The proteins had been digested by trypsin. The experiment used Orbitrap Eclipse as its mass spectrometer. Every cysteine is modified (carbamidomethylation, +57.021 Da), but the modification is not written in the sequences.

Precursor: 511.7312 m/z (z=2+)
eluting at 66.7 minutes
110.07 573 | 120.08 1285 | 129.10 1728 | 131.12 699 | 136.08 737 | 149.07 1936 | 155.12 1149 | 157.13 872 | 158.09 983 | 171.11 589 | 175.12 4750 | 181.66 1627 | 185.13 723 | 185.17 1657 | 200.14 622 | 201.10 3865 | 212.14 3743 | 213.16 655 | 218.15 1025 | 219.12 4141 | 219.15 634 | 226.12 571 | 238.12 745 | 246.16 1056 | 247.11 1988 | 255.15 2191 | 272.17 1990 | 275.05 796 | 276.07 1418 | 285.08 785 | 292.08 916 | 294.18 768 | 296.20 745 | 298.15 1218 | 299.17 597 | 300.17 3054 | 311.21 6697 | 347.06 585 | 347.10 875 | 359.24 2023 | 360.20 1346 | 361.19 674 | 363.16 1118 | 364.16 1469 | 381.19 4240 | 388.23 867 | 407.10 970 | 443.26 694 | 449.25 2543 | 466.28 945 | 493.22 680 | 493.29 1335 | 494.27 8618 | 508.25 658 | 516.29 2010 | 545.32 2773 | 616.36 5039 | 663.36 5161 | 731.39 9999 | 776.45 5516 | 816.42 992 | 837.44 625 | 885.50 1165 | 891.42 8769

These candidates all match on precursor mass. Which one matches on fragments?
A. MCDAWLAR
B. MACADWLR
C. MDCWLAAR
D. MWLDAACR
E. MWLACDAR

Option A. Matching b and y ions: 9 for A, 2 for B, 5 for C, 2 for D and 4 for E.

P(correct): 0.99
Ions assigned:
175.12 y1
246.16 y2
359.24 y3
545.32 y4
616.36 y5
731.39 y6
891.42 y7
292.08 b2
407.10 b3
158.09 y1-NH3
300.17 y5-NH3++
347.10 internal CDA
Probably co-isolated: M[Oxidation]VLFGQVGR (2+), giving b2 247.11, b3 360.20, y5 516.29, y6 663.36, y7 776.45